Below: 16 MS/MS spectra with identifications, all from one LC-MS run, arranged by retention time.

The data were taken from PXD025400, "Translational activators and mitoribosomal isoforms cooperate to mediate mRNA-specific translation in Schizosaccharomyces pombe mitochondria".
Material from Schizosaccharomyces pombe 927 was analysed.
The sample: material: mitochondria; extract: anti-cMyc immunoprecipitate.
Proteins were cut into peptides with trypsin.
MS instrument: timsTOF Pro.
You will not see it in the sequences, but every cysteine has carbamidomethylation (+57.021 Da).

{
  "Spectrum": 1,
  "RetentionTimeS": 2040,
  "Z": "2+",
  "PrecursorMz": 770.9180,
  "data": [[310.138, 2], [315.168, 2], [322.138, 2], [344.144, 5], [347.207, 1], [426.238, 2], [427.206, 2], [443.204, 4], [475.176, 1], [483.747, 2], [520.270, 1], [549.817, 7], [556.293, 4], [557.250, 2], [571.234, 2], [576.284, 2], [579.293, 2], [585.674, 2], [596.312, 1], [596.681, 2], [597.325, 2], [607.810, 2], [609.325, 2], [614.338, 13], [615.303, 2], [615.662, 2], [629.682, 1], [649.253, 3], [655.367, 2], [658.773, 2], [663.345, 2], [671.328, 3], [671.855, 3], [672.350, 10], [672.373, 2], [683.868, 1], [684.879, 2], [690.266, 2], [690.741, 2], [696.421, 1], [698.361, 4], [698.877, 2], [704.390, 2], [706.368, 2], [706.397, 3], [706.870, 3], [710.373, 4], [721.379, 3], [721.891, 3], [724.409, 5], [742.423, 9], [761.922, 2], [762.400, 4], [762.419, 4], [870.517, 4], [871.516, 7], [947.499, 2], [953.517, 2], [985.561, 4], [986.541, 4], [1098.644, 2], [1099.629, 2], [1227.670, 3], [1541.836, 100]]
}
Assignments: internal-VDE (344.144); y9++ (549.817); b5 (556.293); internal-PRENV (596.312); y10++ (614.338); y11-NH3++ (663.345); b6 (671.328); y11++ (671.855); y12++ (721.379); y6-H2O (724.409); y6 (742.423); parent-H2O++ (761.922); parent-NH3++ (762.400); y7 (870.517); y8 (985.561); y9 (1098.644); y10 (1227.670)
Top hit: VVDELDKPRENVK
Confidence in the match: 0.99

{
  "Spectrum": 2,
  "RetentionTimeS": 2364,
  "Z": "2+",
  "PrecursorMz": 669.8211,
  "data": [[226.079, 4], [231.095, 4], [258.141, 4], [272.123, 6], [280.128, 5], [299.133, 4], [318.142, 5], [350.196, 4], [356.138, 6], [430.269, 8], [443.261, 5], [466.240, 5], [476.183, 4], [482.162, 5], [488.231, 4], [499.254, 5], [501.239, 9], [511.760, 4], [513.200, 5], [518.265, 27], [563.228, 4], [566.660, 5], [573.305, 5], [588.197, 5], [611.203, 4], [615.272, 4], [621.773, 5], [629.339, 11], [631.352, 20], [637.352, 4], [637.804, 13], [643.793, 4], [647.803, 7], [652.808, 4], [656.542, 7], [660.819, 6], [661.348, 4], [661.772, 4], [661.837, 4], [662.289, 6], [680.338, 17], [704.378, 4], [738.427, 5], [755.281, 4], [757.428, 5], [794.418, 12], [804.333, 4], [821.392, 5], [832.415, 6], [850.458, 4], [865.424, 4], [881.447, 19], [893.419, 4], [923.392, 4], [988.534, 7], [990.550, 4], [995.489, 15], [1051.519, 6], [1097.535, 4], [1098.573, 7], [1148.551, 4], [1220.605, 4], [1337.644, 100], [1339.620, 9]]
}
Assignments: b2-NH3 (226.079); y5-NH3 (501.239); y5 (518.265); y6 (631.352); parent-H2O++ (660.819); y7 (794.418); b7 (821.392); y8 (881.447); y9 (995.489)
Top hit: NQTNSYLSAANR
Confidence in the match: 0.90

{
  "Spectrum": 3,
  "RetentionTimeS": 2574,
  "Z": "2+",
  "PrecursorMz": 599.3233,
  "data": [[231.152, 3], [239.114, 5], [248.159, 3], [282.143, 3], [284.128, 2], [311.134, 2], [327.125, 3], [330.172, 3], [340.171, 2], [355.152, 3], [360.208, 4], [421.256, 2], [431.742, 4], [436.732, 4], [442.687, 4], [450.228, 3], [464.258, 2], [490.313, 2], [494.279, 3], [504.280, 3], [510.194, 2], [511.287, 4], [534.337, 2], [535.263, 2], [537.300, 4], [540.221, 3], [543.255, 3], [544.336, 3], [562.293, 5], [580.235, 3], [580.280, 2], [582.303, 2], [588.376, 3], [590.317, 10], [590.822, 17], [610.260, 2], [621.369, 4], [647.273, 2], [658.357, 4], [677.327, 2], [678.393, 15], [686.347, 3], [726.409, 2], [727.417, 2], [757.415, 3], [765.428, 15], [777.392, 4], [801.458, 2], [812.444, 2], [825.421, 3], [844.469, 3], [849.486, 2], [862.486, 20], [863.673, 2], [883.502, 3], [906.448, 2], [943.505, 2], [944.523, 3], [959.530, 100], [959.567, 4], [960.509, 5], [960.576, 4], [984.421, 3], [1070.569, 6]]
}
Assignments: b2 (239.114); internal-PPS (282.143); y3 (421.256); y8++ (431.742); y4 (534.337); parent-H2O++ (590.317); y5 (621.369); y6 (678.393); y7 (765.428); b8 (777.392); y8-H2O (844.469); y8 (862.486); b9-H2O (906.448); y9 (959.530)
Top hit: HTPPSGSIFVR
Confidence in the match: 0.99

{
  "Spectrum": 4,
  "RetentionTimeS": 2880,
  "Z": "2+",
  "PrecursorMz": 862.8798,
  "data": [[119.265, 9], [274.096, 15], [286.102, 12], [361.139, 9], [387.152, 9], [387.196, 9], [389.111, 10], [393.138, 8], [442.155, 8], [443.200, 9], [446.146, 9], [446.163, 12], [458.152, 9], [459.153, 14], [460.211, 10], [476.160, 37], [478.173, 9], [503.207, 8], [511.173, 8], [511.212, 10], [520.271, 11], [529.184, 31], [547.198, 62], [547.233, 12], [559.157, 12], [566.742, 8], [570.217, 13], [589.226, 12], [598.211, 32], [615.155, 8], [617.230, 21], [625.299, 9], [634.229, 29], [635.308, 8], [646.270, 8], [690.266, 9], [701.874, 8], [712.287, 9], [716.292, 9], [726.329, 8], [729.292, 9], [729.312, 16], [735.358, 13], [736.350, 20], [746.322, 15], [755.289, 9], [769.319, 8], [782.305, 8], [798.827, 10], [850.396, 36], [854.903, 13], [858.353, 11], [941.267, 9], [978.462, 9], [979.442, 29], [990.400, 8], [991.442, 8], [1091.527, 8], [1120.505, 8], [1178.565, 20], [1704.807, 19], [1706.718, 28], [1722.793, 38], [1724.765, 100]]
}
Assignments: b4 (361.139); b5-H2O (458.152); b5 (476.160); b6-H2O (529.184); b6 (547.198); y12++ (625.299); b7 (634.229); b14-H2O++ (716.292); y14++ (726.329); b8-H2O (729.312); y7 (735.358); b9-H2O (858.353); b10 (990.400); y10 (1091.527); y11 (1178.565)
Top hit: TGDSDASLENTDDKSGI
Confidence in the match: 0.90

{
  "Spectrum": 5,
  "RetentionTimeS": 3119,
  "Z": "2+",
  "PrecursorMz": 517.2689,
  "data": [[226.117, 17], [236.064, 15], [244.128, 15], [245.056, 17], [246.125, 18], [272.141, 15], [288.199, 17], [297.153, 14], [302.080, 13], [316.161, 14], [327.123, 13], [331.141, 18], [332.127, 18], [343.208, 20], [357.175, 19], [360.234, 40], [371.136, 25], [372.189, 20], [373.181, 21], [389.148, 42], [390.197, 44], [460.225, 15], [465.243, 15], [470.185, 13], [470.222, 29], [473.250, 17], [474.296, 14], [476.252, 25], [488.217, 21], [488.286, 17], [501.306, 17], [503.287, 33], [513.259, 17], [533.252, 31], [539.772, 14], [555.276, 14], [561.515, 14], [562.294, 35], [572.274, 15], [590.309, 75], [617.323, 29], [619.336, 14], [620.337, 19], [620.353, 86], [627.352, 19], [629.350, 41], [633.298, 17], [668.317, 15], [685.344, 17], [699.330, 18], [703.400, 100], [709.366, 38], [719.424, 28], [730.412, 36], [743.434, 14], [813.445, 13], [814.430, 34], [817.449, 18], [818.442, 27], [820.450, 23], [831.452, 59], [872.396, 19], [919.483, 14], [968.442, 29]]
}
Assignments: y2-NH3 (244.128); b3 (331.141); internal-IEN (357.175); y3-H2O (372.189); y3 (390.197); y4 (503.287); y5 (590.309); y6 (703.400); y7-H2O (813.445); y7-NH3 (814.430); y7 (831.452)
Top hit: AMQLSIENK
Confidence in the match: 0.99

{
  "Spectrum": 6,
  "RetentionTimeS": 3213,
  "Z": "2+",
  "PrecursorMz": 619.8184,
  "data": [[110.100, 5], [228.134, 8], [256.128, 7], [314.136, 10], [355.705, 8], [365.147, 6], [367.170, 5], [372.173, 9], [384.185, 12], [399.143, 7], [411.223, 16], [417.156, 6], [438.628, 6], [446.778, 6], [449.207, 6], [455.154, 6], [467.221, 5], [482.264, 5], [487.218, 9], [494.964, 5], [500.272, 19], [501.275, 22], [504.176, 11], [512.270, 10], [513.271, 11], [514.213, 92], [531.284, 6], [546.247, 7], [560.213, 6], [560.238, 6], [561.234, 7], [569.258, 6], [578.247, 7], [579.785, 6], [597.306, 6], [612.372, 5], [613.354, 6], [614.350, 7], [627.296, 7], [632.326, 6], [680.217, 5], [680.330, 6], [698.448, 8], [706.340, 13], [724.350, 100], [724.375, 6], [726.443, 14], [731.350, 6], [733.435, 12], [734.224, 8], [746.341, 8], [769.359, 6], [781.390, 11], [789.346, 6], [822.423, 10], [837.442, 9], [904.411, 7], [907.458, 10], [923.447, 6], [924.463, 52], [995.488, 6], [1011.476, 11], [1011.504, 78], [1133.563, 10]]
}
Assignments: b2 (228.134); internal-PDT (314.136); b4-H2O (384.185); y3 (411.223); y4 (512.270); internal-PDTYT (578.247); y5 (627.296); y6-H2O (706.340); y6 (724.350); y7 (837.442); y8 (924.463); y9 (1011.504)
Top hit: NISSLPDTYTK
Confidence in the match: 0.99

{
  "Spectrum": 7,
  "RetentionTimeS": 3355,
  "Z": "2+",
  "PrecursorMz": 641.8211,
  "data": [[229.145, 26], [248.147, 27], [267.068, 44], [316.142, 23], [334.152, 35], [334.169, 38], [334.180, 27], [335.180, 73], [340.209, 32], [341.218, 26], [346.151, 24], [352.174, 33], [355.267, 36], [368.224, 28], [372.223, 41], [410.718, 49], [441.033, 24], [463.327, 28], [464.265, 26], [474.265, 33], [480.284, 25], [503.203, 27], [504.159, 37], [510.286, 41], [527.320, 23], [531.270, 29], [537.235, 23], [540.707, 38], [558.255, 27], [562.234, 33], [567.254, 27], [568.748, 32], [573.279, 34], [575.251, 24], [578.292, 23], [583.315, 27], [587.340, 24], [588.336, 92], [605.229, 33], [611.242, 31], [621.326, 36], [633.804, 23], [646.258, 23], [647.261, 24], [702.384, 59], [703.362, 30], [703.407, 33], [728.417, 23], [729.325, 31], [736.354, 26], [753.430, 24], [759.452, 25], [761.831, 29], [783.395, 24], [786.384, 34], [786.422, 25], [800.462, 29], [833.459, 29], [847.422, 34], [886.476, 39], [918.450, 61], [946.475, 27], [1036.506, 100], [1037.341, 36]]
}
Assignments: b3 (334.180); y5 (588.336); y6 (703.362); y9 (1036.506)
Top hit: FVSVM[Oxidation]DAQLEK
Confidence in the match: 0.90

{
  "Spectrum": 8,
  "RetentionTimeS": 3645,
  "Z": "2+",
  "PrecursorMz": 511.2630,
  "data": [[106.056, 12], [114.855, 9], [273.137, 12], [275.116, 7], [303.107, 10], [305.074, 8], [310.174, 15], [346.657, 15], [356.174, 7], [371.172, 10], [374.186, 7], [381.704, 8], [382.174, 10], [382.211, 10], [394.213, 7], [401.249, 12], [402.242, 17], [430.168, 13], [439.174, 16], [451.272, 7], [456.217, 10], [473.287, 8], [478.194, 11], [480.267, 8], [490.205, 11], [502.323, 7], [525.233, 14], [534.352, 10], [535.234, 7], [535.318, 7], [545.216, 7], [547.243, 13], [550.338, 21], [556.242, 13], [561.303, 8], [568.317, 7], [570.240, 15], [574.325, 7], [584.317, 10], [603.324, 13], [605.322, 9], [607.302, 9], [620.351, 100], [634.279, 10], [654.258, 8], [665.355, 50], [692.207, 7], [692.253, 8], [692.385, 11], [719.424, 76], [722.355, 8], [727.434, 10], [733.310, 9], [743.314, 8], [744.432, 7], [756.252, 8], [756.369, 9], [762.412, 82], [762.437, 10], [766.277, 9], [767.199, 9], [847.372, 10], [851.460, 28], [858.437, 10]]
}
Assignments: a3 (275.116); b3 (303.107); y3 (402.242); y4 (473.287); y5-NH3 (603.324); y5 (620.351); y6 (719.424)
Top hit: GNMVFALNR
Confidence in the match: 0.95

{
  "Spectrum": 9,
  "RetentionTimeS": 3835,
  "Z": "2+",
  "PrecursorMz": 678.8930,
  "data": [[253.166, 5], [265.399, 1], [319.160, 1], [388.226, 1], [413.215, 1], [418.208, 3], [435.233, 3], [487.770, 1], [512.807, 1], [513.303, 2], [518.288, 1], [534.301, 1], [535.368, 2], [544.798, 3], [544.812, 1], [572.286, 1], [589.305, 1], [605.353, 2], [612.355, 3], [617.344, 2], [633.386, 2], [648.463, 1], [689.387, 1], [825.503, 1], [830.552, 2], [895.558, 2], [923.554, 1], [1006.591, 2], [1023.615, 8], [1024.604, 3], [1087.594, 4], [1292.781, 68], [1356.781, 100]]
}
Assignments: b2-NH3 (253.166); y3-NH3 (418.208); y3 (435.233); y4 (534.301); y5-CH4SO (617.344); y9 (1087.594); parent (1356.781)
Top hit: LRPPVLM[Oxidation]VPYR
Confidence in the match: 0.90

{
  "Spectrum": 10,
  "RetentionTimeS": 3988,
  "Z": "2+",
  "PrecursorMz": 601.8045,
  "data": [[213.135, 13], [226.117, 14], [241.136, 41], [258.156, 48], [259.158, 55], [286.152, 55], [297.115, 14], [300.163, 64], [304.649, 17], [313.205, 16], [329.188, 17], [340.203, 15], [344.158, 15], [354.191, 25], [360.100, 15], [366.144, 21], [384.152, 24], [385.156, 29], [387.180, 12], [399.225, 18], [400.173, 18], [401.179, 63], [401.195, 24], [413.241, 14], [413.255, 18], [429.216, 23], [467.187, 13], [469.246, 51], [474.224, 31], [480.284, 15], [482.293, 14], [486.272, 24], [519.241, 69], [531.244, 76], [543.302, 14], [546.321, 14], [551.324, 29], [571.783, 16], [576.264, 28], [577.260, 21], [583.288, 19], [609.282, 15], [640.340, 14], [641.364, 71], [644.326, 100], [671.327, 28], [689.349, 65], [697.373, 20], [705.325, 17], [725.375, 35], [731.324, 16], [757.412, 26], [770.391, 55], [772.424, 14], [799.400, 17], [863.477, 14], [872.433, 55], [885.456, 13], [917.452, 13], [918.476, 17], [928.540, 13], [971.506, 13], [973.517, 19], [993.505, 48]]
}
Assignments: a2 (258.156); b2 (286.152); y3 (329.188); b3 (401.179); y5 (576.264); y6-H2O (671.327); y6 (689.349); y8 (917.452)
Top hit: VWDLICSPGR
Confidence in the match: 0.99

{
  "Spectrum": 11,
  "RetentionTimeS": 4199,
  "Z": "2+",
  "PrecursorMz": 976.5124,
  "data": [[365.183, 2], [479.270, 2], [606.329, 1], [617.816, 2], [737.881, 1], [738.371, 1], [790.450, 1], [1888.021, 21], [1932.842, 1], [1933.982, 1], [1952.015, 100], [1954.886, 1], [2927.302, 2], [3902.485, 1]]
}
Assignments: y3 (365.183); y5 (606.329); b13++ (737.881); y7 (790.450); parent (1952.015)
Top hit: YLISVGRDEEALQIM[Oxidation]AK
Confidence in the match: 0.90

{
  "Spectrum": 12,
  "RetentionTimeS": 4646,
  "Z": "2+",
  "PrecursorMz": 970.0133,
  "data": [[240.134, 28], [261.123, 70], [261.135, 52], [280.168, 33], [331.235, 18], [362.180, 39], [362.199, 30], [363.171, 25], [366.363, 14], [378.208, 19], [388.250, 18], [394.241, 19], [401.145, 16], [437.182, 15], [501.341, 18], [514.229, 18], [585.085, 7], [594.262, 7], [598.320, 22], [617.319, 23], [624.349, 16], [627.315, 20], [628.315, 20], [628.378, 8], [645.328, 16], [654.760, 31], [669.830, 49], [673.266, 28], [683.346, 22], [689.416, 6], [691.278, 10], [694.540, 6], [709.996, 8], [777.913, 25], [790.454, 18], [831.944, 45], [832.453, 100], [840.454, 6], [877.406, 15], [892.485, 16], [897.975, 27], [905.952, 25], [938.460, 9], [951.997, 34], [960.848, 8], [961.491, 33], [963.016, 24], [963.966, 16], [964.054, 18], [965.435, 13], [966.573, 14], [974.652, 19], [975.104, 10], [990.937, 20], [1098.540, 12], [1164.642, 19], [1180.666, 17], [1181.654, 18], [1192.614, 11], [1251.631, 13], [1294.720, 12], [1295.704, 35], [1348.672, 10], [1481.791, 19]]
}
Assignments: b2 (261.123); y3 (331.235); b3 (362.180); y4 (388.250); y5 (501.341); b6-H2O (627.315); b6 (645.328); y7 (689.416); parent-NH3++ (961.491); y11 (1180.666); y12 (1294.720)
Top hit: IM[Oxidation]TPSVNSQYISTIGLAK
Confidence in the match: 0.90

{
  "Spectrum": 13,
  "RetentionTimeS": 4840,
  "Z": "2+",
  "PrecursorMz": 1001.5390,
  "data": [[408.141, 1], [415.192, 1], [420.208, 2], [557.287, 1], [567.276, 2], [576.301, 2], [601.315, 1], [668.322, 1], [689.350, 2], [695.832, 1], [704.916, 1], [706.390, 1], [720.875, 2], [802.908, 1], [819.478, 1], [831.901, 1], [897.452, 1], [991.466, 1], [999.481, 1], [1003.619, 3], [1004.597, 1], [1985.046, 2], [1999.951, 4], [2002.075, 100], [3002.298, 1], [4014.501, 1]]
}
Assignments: y4 (420.208); y5 (567.276); y6 (668.322); b7 (706.390); b8 (819.478); y9 (999.481); b10 (1003.619); parent (2002.075)
Top hit: RGPAPLNLAIPAYTFEGSK
Confidence in the match: 0.90

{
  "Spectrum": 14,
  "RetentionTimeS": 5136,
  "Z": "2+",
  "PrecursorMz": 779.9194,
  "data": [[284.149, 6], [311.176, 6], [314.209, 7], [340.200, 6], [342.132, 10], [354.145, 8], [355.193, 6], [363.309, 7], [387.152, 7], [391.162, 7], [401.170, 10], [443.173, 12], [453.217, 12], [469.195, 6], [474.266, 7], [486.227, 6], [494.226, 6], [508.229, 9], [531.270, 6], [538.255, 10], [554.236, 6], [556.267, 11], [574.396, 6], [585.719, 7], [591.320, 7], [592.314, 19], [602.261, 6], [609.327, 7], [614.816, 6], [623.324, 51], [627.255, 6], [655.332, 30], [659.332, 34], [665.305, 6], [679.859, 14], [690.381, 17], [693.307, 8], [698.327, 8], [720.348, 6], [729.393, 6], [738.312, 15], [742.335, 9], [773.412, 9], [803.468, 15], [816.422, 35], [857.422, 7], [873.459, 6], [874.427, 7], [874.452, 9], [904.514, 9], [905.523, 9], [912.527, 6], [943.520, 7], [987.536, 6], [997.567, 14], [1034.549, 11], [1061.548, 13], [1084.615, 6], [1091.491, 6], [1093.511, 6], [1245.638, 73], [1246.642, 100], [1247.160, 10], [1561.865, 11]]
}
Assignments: b3 (314.209); internal-PDE (342.132); internal-PDETL (556.267); y5 (591.320); y11-NH3++ (614.816); y11++ (623.324); b6 (655.332); y12++ (679.859); y6 (690.381); y7 (803.468); y8 (904.514); y8 isotope (905.523); y11 (1245.638); y11 isotope (1246.642)
Top hit: SIIPDETLVFAPEK
Confidence in the match: 0.90

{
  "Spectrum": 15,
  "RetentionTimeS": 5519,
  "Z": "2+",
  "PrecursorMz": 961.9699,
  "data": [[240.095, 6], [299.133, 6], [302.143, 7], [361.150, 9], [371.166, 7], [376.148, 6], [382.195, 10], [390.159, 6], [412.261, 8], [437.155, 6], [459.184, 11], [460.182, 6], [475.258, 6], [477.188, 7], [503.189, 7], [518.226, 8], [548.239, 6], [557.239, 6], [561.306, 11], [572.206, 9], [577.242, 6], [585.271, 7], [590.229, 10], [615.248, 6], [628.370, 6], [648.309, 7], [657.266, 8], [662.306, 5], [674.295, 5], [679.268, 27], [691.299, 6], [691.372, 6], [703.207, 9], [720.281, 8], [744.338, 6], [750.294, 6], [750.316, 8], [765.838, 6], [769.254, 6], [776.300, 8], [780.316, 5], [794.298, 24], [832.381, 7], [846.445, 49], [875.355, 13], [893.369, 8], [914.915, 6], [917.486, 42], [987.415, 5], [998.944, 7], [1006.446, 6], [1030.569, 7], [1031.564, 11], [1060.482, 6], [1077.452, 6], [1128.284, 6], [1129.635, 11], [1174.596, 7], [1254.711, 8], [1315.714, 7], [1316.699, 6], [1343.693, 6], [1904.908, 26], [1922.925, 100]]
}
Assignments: internal-GTMA (361.150); b5 (376.148); b6-H2O (459.184); b6 (477.188); y4 (561.306); b7-H2O (590.229); b8 (679.268); b9-H2O (776.300); b9 (794.298); y7 (846.445); b10-H2O (875.355); b10 (893.369); y8 (917.486); b11 (1006.446); y9 (1030.569); y10 (1129.635); y12 (1315.714); parent (1922.925)
Top hit: SSGSGTMADVIAGVEWTVR
Confidence in the match: 0.99

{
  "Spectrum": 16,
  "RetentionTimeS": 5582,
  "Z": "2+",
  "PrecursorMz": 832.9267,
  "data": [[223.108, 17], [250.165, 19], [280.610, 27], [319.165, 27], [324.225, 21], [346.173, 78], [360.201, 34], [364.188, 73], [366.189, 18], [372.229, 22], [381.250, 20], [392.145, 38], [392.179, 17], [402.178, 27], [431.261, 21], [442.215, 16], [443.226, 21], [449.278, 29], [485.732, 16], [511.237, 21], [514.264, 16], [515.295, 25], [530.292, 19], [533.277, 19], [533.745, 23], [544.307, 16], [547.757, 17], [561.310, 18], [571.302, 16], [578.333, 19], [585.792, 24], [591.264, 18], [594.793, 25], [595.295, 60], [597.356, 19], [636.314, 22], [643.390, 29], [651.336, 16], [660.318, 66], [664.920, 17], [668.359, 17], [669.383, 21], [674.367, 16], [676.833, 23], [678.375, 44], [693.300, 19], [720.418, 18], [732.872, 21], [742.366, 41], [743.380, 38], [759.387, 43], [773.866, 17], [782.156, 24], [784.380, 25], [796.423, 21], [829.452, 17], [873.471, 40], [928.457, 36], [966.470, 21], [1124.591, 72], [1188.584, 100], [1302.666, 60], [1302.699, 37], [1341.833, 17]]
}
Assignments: a2 (223.108); b3-H2O (346.173); b3 (364.188); y5-H2O (561.310); y9-H2O++ (585.792); y9++ (594.793); y10++ (651.336); y7 (928.457); y9 (1188.584)
Top hit: YSLLPYWYTIM[Oxidation]AK
Confidence in the match: 0.90